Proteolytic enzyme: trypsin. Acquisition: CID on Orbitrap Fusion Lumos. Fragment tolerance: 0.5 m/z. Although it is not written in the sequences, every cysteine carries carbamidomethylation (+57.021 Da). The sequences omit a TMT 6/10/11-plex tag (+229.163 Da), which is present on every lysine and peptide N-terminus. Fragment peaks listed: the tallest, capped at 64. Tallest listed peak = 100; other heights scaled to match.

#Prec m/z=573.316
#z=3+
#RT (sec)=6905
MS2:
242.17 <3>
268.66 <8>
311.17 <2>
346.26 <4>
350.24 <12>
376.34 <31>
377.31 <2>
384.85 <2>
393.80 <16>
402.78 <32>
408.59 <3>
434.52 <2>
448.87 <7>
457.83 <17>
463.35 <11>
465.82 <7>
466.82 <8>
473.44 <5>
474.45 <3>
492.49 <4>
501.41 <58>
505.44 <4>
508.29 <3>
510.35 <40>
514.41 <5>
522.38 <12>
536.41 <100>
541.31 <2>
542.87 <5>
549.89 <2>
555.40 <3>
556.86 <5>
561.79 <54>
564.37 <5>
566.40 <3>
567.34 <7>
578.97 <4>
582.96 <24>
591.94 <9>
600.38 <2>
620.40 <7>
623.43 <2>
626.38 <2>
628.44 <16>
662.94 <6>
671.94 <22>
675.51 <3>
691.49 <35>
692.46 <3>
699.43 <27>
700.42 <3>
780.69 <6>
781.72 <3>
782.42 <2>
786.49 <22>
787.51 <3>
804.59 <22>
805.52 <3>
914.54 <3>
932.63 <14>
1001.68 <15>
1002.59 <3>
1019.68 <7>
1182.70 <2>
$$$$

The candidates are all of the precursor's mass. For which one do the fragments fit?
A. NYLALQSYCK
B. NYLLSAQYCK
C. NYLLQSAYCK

Choice A, NYLALQSYCK.

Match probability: 99%
Assigned peaks: y1 = 376.34, y2 = 536.41, y3 = 699.43, y3(2+) = 350.24, y4 = 786.49, y5 = 914.54, y6(2+) = 514.41, y7(2+) = 549.89, b3 = 620.40, b4 = 691.49, b5 = 804.59, b5(2+) = 402.78, b6 = 932.63, b6(2+) = 466.82, b7 = 1019.68, b7(2+) = 510.35, b8 = 1182.70, b8(2+) = 591.94, b9(2+) = 671.94, b7-H2O = 1001.68, b7-H2O(2+) = 501.41, b8-H2O(2+) = 582.96, b9-H2O(2+) = 662.94, y4(2+) or b5-H2O(2+) = 393.80, y5(2+) or b6-H2O(2+) = 457.83, y1 M+1 = 377.31, b4 M+1 = 692.46, y3 M+1 = 700.42, b5 M+1 = 805.52